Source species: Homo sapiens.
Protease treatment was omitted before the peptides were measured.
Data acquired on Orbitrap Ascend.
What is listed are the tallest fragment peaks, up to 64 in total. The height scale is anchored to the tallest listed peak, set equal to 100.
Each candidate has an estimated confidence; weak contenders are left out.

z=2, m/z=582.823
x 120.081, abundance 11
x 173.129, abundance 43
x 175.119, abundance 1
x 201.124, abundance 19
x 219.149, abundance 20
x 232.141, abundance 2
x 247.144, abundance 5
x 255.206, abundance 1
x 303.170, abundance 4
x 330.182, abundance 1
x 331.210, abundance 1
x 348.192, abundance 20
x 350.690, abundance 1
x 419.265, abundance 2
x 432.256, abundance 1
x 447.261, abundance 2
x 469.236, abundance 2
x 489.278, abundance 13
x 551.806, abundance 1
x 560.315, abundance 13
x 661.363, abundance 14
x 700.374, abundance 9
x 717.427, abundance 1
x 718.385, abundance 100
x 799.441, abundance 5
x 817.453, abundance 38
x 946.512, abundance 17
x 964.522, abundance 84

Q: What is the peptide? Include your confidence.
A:
#1 TVFVGTAGTVGR (99%)

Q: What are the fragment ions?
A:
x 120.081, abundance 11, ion Imm-F
x 173.129, abundance 43, ion a2
x 175.119, abundance 1, ion y1
x 201.124, abundance 19, ion b2
x 219.149, abundance 20, ion VF-CO internal
x 232.141, abundance 2, ion y2
x 247.144, abundance 5, ion VF internal
x 255.206, abundance 1, ion none
x 303.170, abundance 4, ion none
x 330.182, abundance 1, ion b3-H2O
x 331.210, abundance 1, ion y3
x 348.192, abundance 20, ion b3
x 350.690, abundance 1, ion y8-H2O++
x 419.265, abundance 2, ion a4
x 432.256, abundance 1, ion y4
x 447.261, abundance 2, ion b4
x 469.236, abundance 2, ion none
x 489.278, abundance 13, ion y5
x 551.806, abundance 1, ion none
x 560.315, abundance 13, ion y6
x 661.363, abundance 14, ion y7
x 700.374, abundance 9, ion y8-H2O
x 717.427, abundance 1, ion none
x 718.385, abundance 100, ion y8
x 799.441, abundance 5, ion y9-H2O
x 817.453, abundance 38, ion y9
x 946.512, abundance 17, ion y10-H2O
x 964.522, abundance 84, ion y10

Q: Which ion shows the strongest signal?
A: The m/z 718.385 peak is y8, meaning the last 8 residues (GTAGTVGR), charge 1+.